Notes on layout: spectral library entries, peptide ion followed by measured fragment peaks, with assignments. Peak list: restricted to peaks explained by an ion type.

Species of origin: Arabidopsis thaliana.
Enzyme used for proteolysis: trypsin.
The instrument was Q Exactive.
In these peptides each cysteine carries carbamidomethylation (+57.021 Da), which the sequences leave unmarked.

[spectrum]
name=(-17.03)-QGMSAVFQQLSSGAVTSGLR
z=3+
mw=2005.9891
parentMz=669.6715
369.118, 386 (b4-H2O)
387.128, 97 (b4)
404.195, 119 (internal-FQQ)
458.166, 228 (b5)
503.260, 45 (internal-VFQQ)
533.305, 363 (y5)
557.237, 183 (b6)
632.378, 245 (y6)
643.850, 44 (y13-NH3(2+))
703.412, 137 (y7)
743.416, 53 (y8-NH3)
760.434, 389 (y8)
847.462, 503 (y9)
934.496, 1000 (y10)
1047.583, 332 (y11)
1158.602, 78 (y12-NH3)
1175.635, 252 (y12)
Est. probability: 99%